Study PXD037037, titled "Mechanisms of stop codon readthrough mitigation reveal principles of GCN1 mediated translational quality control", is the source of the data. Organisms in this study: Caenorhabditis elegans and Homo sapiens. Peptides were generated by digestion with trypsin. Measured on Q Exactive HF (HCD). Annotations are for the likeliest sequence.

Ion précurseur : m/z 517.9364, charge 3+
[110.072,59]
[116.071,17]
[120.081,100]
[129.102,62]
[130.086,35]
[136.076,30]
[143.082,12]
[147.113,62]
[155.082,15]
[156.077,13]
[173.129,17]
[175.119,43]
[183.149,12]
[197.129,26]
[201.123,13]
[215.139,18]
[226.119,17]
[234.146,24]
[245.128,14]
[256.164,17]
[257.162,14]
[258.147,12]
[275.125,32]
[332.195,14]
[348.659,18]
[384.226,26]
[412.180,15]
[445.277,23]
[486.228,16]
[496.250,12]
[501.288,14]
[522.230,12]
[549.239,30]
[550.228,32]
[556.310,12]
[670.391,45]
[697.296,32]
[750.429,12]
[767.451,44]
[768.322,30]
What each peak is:
- 147.113: y1 +K
- 332.195: y3 +GQ
- 445.277: y4 +L
- 670.391: y6 +PQ
- 767.451: y7 +P
- 384.226: y7++
- 129.102: y1-H2O
- 130.086: y1-NH3
- 257.162: y2-H2O
- 258.147: y2-NH3
- 556.310: y5-NH3
- 750.429: y7-NH3
- 412.180: b4-H2O
- 549.239: b5-H2O
- 550.228: b5-NH3
- 275.125: b5-H2O++
- 697.296: b6-NH3
- 348.659: b6-H2O++
- 768.322: b7-NH3
- 226.119: int. PQ
- 110.072: imm H
- 120.081: imm F
Top hit: QATEHFAPPQLGQK
Reliability: fairly high
Mods: none | Explained intensity: 69% | Cleavages seen: 5 of 13 | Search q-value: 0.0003 | Source protein: Large ribosomal subunit protein uL29m (mrpl-47, Q2L6V2) | Position in protein: 165-178 | Measured neutral mass: 1550.787 Da | Stretches of unproven order: Q1-A7, P9-Q10, G12-Q13